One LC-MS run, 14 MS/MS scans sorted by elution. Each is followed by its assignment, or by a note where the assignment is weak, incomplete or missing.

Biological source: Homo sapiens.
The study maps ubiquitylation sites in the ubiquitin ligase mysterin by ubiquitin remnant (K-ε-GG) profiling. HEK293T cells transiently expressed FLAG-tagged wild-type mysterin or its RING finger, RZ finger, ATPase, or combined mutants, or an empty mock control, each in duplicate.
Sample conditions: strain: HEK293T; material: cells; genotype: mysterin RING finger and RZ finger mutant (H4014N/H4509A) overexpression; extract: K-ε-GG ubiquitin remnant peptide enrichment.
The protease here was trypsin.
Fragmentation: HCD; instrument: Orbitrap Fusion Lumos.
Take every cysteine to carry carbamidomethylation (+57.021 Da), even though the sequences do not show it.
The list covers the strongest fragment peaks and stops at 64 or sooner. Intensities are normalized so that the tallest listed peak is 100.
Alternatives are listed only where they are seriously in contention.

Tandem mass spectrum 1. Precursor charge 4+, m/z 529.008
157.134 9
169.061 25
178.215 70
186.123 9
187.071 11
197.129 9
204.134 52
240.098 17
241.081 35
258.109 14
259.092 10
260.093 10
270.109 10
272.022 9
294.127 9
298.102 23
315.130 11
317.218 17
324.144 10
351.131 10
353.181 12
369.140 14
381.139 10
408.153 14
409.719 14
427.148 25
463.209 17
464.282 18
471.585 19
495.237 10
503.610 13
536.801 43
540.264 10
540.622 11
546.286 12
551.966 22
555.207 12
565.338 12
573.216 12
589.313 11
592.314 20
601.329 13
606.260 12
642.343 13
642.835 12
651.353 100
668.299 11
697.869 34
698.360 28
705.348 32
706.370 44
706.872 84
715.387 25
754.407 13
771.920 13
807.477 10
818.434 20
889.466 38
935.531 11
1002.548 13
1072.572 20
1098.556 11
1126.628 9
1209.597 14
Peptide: WHNQETGEQIAIK[GG]QCR picked at isotope +1
P(correct): 90%
Alternatives: nothing close
PTMs: a diglycine remnant of ubiquitin on K13 | Chemical formula: C88H138N30O29S | Monoisotopic mass: 2110.9967 Da | Share of listed intensity explained: 12% | Backbone bonds with an ion: 6 of 15 | Protein: Inhibitor of nuclear factor kappa-B kinase subunit beta (IKBKB, O14920)
Assignments: 463.209 (y3), 705.348 (y4), 353.181 (y4++), 818.434 (y5), 409.719 (y5++), 889.466 (y6), 1002.548 (y7), 324.144 (b2)

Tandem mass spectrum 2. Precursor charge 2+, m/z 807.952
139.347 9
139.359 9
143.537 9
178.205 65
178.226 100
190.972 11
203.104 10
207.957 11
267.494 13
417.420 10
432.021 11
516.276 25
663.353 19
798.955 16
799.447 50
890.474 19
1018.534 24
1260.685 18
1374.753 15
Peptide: QLIK[GG]QNIFGPSQK
P(correct): 90%
Alternatives: nothing close
PTMs: a diglycine remnant of ubiquitin on K4 | Chemical formula: C72H119N21O21 | Monoisotopic mass: 1613.8889 Da | Share of listed intensity explained: 39% | Backbone bonds with an ion: 5 of 12 | Protein: E3 ubiquitin-protein ligase RNF213 (RNF213, Q63HN8)
Assignments: 516.276 (y5), 663.353 (y6), 890.474 (y8), 1018.534 (y9), 1260.685 (y10), 798.955 (prec-H2O++), 799.447 (prec-NH3++)

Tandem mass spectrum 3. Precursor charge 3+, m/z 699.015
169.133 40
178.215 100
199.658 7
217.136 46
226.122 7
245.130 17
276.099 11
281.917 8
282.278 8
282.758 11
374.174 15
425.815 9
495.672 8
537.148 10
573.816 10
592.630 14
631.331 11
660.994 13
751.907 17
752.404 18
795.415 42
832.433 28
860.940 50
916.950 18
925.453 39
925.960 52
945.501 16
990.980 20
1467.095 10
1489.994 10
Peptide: LMEMSK[GG]DSLLGDKGQTAR picked at isotope +1
P(correct): 90%
Alternatives: nothing close
PTMs: a diglycine remnant of ubiquitin on K6 | Chemical formula: C85H148N26O31S2 | Monoisotopic mass: 2093.0245 Da | Share of listed intensity explained: 57% | Backbone bonds with an ion: 7 of 17 | Protein: DNA replication licensing factor MCM7 (MCM7, P33993)
Assignments: 832.433 (y8), 945.501 (y9), 751.907 (y13++), 795.415 (y14++), 860.940 (y15++), 925.453 (y16++), 990.980 (y17++), 245.130 (b2), 374.174 (b3), 916.950 (y16-NH3++), 217.136 (a2), 752.404 (y13++ isotope), 925.960 (y16++ isotope)

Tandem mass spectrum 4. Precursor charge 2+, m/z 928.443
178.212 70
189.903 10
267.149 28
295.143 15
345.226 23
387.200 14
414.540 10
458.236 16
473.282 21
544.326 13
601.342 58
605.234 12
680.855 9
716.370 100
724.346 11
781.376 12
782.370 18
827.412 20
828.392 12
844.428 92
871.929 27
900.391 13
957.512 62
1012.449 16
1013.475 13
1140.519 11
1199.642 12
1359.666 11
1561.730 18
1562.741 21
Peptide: FFSDCK[GG]IQN[Deamidated]GAQGIR
P(correct): 90%
Alternatives: nothing close
PTMs: a diglycine remnant of ubiquitin on K6 and deamidation on N9 | Chemical formula: C79H122N24O26S | Monoisotopic mass: 1854.8683 Da | Share of listed intensity explained: 71% | Backbone bonds with an ion: 10 of 14 | Protein: Heterogeneous nuclear ribonucleoprotein H (HNRNPH1, P31943)
Assignments: 345.226 (y3), 473.282 (y4), 544.326 (y5), 601.342 (y6), 716.370 (y7), 844.428 (y8), 957.512 (y9), 1199.642 (y10), 1359.666 (y11), 1561.730 (y13), 781.376 (y13++), 295.143 (b2), 1012.449 (b7), 1140.519 (b8), 827.412 (y8-NH3), 267.149 (a2), 605.234 (int SDCK[GG]), 1562.741 (y13 isotope)

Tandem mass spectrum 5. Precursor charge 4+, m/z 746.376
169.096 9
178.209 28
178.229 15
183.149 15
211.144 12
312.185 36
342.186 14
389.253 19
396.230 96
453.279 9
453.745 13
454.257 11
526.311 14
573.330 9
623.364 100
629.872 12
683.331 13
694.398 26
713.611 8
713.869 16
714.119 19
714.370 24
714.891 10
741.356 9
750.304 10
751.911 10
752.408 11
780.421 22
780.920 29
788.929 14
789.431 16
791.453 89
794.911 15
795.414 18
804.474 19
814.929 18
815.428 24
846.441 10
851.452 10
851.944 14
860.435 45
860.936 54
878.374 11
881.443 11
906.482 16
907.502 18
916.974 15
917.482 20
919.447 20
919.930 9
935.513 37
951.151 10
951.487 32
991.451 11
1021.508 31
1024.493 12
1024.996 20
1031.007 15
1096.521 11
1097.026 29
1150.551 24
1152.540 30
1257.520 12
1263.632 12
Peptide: not identified

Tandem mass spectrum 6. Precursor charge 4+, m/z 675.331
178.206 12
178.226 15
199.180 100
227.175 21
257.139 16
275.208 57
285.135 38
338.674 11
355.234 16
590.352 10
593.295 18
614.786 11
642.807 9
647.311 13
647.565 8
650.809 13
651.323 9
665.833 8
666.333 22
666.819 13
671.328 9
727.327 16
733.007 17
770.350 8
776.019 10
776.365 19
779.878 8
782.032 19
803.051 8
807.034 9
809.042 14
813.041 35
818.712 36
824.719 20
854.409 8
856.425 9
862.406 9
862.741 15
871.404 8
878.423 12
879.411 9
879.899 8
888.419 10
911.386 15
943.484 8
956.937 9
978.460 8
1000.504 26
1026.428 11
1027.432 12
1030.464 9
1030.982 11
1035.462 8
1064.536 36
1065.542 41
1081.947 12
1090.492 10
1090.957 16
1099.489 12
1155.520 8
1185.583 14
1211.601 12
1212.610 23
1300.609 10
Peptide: LIQFHFHW[Dioxidation]GSLDGQGSEHTVDKK
P(correct): 85%
Alternatives: another sequence or form 15%
PTMs: dioxidation on W8 | Chemical formula: C121H176N34O37 | Monoisotopic mass: 2697.2936 Da | Share of listed intensity explained: 47% | Backbone bonds with an ion: 13 of 22 | Protein: Carbonic anhydrase 2 (CA2, P00918)
Assignments: 275.208 (y2), 590.352 (y5), 943.484 (y8), 1000.504 (y9), 1185.583 (y11), 593.295 (y11++), 1300.609 (y12), 650.809 (y12++), 888.419 (y16++), 956.937 (y17++), 1030.464 (y18++), 733.007 (y19+++), 782.032 (y20+++), 824.719 (y21+++), 862.406 (y22+++), 227.175 (b2), 355.234 (b3), 878.423 (b15++), 879.411 (y16-H2O++), 879.899 (y16-NH3++), 1090.492 (y19-NH3++), 199.180 (a2), 257.139 (int FH-CO), 285.135 (int FH), 862.741 (y22+++ isotope)

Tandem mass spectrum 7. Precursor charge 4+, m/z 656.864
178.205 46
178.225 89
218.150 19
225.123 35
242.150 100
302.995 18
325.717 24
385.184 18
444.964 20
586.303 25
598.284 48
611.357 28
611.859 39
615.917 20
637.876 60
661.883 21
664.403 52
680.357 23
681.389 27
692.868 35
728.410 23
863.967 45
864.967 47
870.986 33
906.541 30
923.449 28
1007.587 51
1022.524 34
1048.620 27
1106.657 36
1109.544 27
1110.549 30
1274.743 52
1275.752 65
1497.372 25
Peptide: IQPEEK[GG]PVEVSPAVTK[GG]GLYIAK
P(correct): 35%
Alternatives: another sequence or form 65%
Assignments: 218.150 (y2), 664.403 (y6), 906.541 (y7), 1007.587 (y8), 1106.657 (y9), 1274.743 (y11), 637.876 (y11++), 681.389 (y12++), 242.150 (b2), 225.123 (b2-NH3), 598.284 (int PEEK[GG]), 1275.752 (y11 isotope)

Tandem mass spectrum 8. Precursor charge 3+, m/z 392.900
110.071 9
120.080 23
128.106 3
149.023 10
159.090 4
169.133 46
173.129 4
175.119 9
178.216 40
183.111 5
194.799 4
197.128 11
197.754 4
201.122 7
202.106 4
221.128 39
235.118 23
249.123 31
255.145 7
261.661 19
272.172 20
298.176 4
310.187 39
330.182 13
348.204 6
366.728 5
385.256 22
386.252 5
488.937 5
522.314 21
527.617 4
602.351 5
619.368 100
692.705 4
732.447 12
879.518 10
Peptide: PVTFLPHLPR
P(correct): 99%
Alternatives: nothing close
PTMs: none | Chemical formula: C57H89N15O12 | Monoisotopic mass: 1175.6815 Da | Share of listed intensity explained: 82% | Backbone bonds with an ion: 8 of 9 | Protein: E3 ubiquitin-protein ligase RNF213 (RNF213, Q63HN8)
Assignments: 175.119 (y1), 272.172 (y2), 385.256 (y3), 522.314 (y4), 261.661 (y4++), 619.368 (y5), 310.187 (y5++), 732.447 (y6), 366.728 (y6++), 879.518 (y7), 197.128 (b2), 298.176 (b3), 255.145 (y2-NH3), 169.133 (a2), 173.129 (int VT-CO), 183.111 (int VT-H2O), 201.122 (int VT), 221.128 (int TF-CO), 235.118 (int PH), 249.123 (int TF), 348.204 (int LPH), 110.071 (H immonium), 120.080 (F immonium)

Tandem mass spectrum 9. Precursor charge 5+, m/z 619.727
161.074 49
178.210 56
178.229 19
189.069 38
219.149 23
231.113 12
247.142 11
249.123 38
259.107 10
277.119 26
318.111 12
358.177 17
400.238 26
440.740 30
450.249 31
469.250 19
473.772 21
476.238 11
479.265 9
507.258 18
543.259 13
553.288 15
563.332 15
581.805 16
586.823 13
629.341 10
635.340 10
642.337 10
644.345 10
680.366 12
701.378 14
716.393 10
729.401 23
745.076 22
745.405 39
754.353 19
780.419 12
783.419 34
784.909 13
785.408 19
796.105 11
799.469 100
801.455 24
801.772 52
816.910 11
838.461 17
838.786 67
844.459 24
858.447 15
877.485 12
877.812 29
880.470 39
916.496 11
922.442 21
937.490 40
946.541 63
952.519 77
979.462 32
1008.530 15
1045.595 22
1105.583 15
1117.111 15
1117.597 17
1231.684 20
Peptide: GMEFVQGLSK[GG]PGRPHQWVFPKDVVK[GG]
P(correct): 60%
Alternatives: GMEFVQGLSK[GG]PGRPHQWVFPK[GG]DVVK 30%
Too few site-determining ions to place the modification firmly.
Protein: E3 ubiquitin-protein ligase RNF213 (RNF213, Q63HN8)
Assignments under the best match: 799.469 (y6), 400.238 (y6++), 946.541 (y7), 473.772 (y7++), 1045.595 (y8), 1231.684 (y9), 680.366 (y10++), 952.519 (y15++), 635.340 (y15+++), 1117.111 (y17++), 745.076 (y17+++), 801.772 (y19+++), 844.459 (y20+++), 877.485 (y21+++), 189.069 (b2), 318.111 (b3), 161.074 (a2), 745.405 (y17+++ isotope), 877.812 (y21+++ isotope)

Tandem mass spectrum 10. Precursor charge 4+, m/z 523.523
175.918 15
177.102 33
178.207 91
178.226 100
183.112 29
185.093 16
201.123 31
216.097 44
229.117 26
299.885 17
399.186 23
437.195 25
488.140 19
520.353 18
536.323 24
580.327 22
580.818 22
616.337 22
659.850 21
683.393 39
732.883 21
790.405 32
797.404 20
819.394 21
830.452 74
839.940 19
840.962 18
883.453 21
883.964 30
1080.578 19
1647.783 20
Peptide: LDPSVDFSAFMK[GG]HLK[GG]K
P(correct): 25%
Alternatives: LDPSVDFSAFMKHLK[GG]K[GG] 5%; another sequence or form 70%
Too few site-determining ions to place the modification firmly.
Assignments under the best match: 580.327 (y7++), 732.883 (y10++), 790.405 (y11++), 839.940 (y12++), 883.453 (y13++), 229.117 (b2), 201.123 (a2)

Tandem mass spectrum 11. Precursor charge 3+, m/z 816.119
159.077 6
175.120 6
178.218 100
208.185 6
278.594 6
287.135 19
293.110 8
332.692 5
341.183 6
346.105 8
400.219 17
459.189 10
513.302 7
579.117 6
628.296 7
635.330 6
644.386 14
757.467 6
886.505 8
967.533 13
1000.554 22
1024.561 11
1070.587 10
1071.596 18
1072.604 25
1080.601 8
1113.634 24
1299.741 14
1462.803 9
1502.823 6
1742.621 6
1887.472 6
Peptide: SAQLIASAK[GG]YSVINEINK[GG]IR
P(correct): 65%
Alternatives: another sequence or form 35%
Assignments: 175.120 (y1), 644.386 (y4), 757.467 (y5), 886.505 (y6), 1000.554 (y7), 1113.634 (y8), 1299.741 (y10), 1462.803 (y11), 967.533 (y15++), 1080.601 (y17++), 159.077 (b2), 287.135 (b3), 400.219 (b4), 513.302 (b5), 1071.596 (y17-H2O++)

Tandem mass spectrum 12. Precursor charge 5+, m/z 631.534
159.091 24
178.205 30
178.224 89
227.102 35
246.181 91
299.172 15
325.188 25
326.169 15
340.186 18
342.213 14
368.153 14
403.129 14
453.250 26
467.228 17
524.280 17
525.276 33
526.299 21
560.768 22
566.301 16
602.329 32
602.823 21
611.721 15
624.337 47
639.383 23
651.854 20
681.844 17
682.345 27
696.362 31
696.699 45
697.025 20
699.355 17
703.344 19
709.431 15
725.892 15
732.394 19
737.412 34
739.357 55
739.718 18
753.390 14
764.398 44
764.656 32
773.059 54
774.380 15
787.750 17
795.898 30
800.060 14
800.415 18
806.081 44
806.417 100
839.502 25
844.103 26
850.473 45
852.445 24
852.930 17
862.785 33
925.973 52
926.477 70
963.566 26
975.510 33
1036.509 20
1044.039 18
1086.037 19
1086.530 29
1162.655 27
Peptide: VPELQGLVTEHVFLLDK[GG]CLRENSDVK picked at isotope +1
P(correct): 60%
Alternatives: VPELQGLVTEHVFLLDKCLRENSDVK[GG] picked at isotope +1 35%
Too few site-determining ions to place the modification firmly.
Protein: E3 ubiquitin-protein ligase RNF213 (RNF213, Q63HN8)
Assignments under the best match: 246.181 (y2), 560.768 (y9++), 681.844 (y10++), 739.357 (y11++), 795.898 (y12++), 852.445 (y13++), 925.973 (y14++), 975.510 (y15++), 1044.039 (y16++), 696.362 (y16+++), 773.059 (y18+++), 806.081 (y19+++), 862.785 (y21+++), 566.301 (y23^5), 326.169 (b3), 624.337 (b6), 737.412 (b7), 602.329 (b11++), 651.854 (b12++), 299.172 (int LQG), 340.186 (int PEL), 467.228 (int VTEH), 682.345 (y10++ isotope), 696.699 (y16+++ isotope), 806.417 (y19+++ isotope), 926.477 (y14++ isotope)

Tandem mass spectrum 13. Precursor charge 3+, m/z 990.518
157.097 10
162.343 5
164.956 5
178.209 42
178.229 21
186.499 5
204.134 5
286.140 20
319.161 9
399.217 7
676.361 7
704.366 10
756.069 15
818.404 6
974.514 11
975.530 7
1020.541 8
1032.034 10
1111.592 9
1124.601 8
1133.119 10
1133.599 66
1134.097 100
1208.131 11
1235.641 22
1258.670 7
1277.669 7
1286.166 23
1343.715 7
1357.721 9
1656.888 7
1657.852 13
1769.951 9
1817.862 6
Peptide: GVEITGFPEAQALGLEVFHAGTALK[GG]N[Deamidated]GK
P(correct): 50%
Alternatives: another sequence or form 50%
Assignments: 204.134 (y2), 319.161 (y3), 974.514 (y9), 1111.592 (y10), 1258.670 (y11), 1357.721 (y12), 1656.888 (y15), 1769.951 (y16), 1020.541 (y19++), 1133.599 (y21++), 1235.641 (y23++), 1286.166 (y24++), 157.097 (b2), 286.140 (b3), 399.217 (b4), 704.366 (b7), 1124.601 (y21-H2O++), 1277.669 (y24-NH3++), 1134.097 (y21++ isotope)

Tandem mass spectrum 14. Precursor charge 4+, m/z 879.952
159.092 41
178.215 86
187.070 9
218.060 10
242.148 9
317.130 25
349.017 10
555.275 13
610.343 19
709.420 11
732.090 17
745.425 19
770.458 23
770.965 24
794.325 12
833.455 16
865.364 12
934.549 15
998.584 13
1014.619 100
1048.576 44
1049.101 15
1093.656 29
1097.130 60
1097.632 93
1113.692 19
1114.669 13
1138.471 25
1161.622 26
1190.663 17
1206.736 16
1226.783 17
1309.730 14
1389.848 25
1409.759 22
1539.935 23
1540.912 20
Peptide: CGVFGCIASGEWPTQLDVPHVITLGLVGLQHR
P(correct): 90%
Alternatives: nothing close
PTMs: only the fixed ones | Chemical formula: C157H246N44O44S2 | Monoisotopic mass: 3515.7806 Da | Share of listed intensity explained: 46% | Backbone bonds with an ion: 11 of 31 | Protein: Amidophosphoribosyltransferase (PPAT, Q06203)
Assignments: 610.343 (y5), 709.420 (y6), 1093.656 (y10), 1206.736 (y11), 1539.935 (y14), 770.458 (y14++), 1097.130 (y20++), 218.060 (b2), 317.130 (b3), 794.325 (b7), 865.364 (b8), 1138.471 (b11), 1409.759 (y26-H2O++), 159.092 (W immonium), 770.965 (y14++ isotope), 1097.632 (y20++ isotope)